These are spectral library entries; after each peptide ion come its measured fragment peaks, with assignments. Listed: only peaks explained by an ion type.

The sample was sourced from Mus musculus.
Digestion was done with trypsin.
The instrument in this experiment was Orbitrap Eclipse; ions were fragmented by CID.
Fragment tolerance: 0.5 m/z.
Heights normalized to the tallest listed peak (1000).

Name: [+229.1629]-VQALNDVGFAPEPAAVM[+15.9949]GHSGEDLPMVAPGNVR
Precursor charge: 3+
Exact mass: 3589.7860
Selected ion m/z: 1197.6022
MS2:
	1269.98:1000 b23(2+)
	1244.66:805 b10
	940.48:788 y9
	1053.54:785 y10
	1326.58:703 b24(2+)
	1061.40:676 y21(2+)
	870.51:640 b6
	1490.23:629 b27(2+)
	542.37:490 y5
	613.37:471 y6
	1361.62:433 y27(2+)
	1470.72:427 b12
	1173.67:383 b9
	1471.81:364 b12 M+1
	969.54:331 b7
	1441.65:307 y14
	871.68:257 b6 M+1
	1312.12:238 y26(2+)
	1354.62:219 y13
	1026.59:210 b8
	1119.34:197 b20(2+)
	1075.85:187 b19(2+)
	1355.67:177 y13 M+1
	1440.66:161 b26(2+)
	1636.72:142 y16 M+1
	1168.59:137 y11
	614.53:135 y6 M+1
	1635.68:132 y16
	1475.98:125 y29(2+)
	712.52:120 y7
	641.44:105 b4
	1027.63:104 b8 M+1
	543.41:103 y5 M+1
	977.25:102 y19(2+)
	755.52:95 b5
	1148.05:94 b21(2+)
	457.39:93 b2
$$$$
Confidence: very strong

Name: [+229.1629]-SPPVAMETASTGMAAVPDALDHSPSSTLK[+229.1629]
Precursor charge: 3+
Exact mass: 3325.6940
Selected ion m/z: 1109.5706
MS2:
	1596.78:1000 y13
	1597.82:990 y13 M+1
	799.16:963 y13(2+)
	861.47:856 y6
	1004.51:747 y28(3+) or y18-18(2+)
	948.58:466 y7
	1730.73:401 b16
	600.79:310 y9(2+) or b10(2+)
	862.61:263 y6 M+1
	681.35:258 b5
	1085.44:253 y8 or a9
	1042.49:198 b8
	1190.54:196 b22(2+)
	848.90:191 y14(2+)
	1200.46:190 y9 or b10
	657.29:185 y10(2+) or y17(3+)
	376.35:184 y1
	693.02:171 y11(2+)
	812.32:167 b6
	941.36:161 b7
	949.60:157 y7 M+1
	610.37:146 b4
	1359.41:135 y25(2+)
	1631.76:134 b15
	660.35:133 y4-17
	1316.58:126 b25-18(2+)
	1113.52:125 b9
	1013.95:112 y18(2+)
	919.60:106 y16(2+)
$$$$
Confidence: very strong

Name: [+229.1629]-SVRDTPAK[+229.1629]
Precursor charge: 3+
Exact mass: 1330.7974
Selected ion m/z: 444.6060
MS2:
	344.28:1000 b4(2+)
	438.69:788 prec-18(3+)
	544.41:664 y3
	645.52:427 y4
	376.24:336 y1
	394.88:300 b5(2+)
	272.71:263 y3(2+)
	380.77:174 y5(2+)
	478.98:99 b7(2+)
	416.22:61 b2
	447.41:52 y2
	555.34:48 b3-17
	377.22:46 y1 M+1
$$$$
Confidence: very strong